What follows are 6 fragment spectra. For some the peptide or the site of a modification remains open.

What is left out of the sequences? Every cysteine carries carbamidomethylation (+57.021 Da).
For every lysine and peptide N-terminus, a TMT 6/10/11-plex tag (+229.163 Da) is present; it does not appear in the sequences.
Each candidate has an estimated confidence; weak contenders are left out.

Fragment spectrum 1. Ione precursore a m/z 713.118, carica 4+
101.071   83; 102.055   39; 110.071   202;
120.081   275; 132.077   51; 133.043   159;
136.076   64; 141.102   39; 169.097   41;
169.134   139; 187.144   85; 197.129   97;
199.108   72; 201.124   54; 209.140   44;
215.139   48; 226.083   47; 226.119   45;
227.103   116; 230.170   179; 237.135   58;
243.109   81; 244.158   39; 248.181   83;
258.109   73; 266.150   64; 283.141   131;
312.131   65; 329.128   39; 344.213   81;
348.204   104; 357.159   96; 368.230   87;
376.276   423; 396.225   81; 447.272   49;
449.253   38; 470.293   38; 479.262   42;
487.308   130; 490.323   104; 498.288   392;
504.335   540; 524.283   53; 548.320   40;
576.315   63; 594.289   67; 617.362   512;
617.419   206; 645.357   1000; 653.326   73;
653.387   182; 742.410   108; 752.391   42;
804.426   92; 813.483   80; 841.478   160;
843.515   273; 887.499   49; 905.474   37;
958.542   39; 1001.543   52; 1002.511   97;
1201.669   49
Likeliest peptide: no reliable match

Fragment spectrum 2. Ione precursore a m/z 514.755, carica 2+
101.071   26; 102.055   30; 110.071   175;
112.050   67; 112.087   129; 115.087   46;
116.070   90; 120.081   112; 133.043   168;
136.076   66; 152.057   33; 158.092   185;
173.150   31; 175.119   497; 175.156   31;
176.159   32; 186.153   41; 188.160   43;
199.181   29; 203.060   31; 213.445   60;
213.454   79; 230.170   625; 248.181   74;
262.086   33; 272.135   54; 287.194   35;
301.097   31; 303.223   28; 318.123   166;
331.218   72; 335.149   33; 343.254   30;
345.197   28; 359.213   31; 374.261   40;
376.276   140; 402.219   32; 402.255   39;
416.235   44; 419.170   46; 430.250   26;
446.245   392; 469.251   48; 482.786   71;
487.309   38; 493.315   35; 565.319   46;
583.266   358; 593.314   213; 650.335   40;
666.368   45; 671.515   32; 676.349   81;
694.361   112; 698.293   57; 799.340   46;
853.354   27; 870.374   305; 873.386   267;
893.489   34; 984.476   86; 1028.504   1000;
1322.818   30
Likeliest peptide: ESFGGM[Oxidation]R
Estimated probability: 40%
Runners-up: n/a
Identified fragments: 1028.504 [p]; 230.170 [cleaved tag]; 175.119 [y1]; 446.245 [b2]; 583.266 [y5]; 593.314 [b3]; 158.092 [y1-NH3]; 112.087 [R-NH3 immonium]; 120.081 [F immonium]; 331.218 [a1]; 419.170 [y4-NH3]; 565.319 [a3]; 650.335 [b4]; 262.086 [internal-GGM[Oxidation]]; 359.213 [b1]; 102.055 [E immonium]

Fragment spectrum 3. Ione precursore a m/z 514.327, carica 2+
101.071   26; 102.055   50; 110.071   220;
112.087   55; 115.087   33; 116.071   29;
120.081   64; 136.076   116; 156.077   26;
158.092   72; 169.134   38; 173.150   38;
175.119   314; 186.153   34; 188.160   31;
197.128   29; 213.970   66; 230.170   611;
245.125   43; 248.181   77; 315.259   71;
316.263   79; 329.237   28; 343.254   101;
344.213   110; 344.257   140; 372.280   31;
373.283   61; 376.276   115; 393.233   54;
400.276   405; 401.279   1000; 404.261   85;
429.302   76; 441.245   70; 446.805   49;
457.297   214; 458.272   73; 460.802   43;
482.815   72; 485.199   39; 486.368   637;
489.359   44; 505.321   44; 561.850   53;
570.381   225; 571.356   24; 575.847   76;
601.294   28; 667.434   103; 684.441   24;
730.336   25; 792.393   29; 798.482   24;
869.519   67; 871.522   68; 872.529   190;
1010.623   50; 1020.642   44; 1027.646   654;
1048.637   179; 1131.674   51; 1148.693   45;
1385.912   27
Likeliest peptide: NLIPVSR
Estimated probability: 60%
Runners-up: VQIPVSR (10%)
The evidence is split between these peptides.
Identified fragments for the leading candidate: 1027.646 [p]; 230.170 [cleaved tag]; 175.119 [y1]; 570.381 [b3]; 457.297 [b2]; 344.213 [b1]; 667.434 [b4]; 429.302 [a2]; 458.272 [y4]; 158.092 [y1-NH3]; 441.245 [y4-NH3]; 112.087 [R-NH3 immonium]; 505.321 [p-H2O++]; 245.125 [y2-NH3]; 571.356 [y5]; 684.441 [y6]

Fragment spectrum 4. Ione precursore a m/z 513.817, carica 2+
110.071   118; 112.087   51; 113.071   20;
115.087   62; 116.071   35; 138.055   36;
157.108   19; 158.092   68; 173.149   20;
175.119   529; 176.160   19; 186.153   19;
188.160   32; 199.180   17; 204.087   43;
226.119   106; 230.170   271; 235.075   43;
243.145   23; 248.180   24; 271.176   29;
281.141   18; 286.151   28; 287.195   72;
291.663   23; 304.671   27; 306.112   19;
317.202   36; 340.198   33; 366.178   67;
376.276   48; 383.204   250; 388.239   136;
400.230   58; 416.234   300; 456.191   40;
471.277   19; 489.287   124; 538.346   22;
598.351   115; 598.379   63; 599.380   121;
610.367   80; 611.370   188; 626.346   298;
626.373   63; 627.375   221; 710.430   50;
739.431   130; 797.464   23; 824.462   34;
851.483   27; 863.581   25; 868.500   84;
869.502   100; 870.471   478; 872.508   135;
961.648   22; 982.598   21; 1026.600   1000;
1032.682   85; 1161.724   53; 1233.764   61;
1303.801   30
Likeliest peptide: SATHLLR
Estimated probability: 80%
Runners-up: n/a
Identified fragments: 175.119 [y1]; 626.346 [b4]; 230.170 [cleaved tag]; 388.239 [b2]; 739.431 [b5]; 489.287 [b3]; 110.071 [H immonium]; 598.351 [a4]; 158.092 [y1-NH3]; 112.087 [R-NH3 immonium]; 710.430 [y6]; 317.202 [b1]; 271.176 [y2-NH3]; 304.671 [b4-H2O++]; 538.346 [y4]; 471.277 [b3-H2O]; 157.108 [y1-H2O]

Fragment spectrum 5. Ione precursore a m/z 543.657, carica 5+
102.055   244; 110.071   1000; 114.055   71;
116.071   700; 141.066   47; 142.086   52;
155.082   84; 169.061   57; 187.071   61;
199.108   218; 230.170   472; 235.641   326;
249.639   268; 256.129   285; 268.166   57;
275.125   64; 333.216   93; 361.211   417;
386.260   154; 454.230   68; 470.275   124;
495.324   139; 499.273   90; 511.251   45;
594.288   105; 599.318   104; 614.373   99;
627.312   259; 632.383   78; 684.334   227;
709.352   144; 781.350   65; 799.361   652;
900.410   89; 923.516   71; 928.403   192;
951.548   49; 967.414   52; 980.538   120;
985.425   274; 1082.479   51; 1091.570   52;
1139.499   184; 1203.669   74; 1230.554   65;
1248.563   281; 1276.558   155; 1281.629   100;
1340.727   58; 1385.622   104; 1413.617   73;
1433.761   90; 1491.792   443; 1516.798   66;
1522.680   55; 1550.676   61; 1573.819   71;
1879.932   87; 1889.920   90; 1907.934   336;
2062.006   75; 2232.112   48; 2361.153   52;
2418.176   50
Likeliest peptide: no peptide assigned

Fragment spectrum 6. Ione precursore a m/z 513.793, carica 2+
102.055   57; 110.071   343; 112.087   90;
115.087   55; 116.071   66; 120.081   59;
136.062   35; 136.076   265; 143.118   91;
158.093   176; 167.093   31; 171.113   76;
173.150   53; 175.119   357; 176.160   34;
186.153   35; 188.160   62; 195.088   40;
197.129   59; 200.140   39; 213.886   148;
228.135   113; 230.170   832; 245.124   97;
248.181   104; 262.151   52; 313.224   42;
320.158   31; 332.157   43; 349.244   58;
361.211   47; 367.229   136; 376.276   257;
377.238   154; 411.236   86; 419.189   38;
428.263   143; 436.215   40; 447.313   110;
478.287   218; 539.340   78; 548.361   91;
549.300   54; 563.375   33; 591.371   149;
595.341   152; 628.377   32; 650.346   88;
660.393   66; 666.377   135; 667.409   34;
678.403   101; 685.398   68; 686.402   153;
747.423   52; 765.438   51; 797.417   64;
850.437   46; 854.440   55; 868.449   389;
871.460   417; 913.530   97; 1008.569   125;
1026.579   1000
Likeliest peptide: FTLSSSR
Estimated probability: 85%
Runners-up: n/a
PTMs: only the fixed ones
Chemical formula: C42[13C]4H76N11[15N]O14
Cleavages seen: 6 of 6
Order not shown by the fragments: none
Identified fragments: 1026.579 [p]; 230.170 [cleaved tag]; 175.119 [y1]; 478.287 [b2]; 158.093 [y1-NH3]; 377.238 [b1]; 591.371 [b3]; 678.403 [b4]; 245.124 [y2-NH3]; 112.087 [R-NH3 immonium]; 650.346 [y6]; 660.393 [b4-H2O]; 120.081 [F immonium]; 349.244 [a1]; 549.300 [y5]; 262.151 [y2]; 747.423 [b5-H2O]; 765.438 [b5]; 332.157 [y3-NH3]; 436.215 [y4]; 419.189 [y4-NH3]; 563.375 [a3]

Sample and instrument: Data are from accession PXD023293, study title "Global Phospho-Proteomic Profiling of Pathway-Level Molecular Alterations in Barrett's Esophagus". The sample was prepared from Homo sapiens. Proteolysis: trypsin. Recorded on Q Exactive HF-X. The software merged each recognised isotope cluster into one peak at charge 1.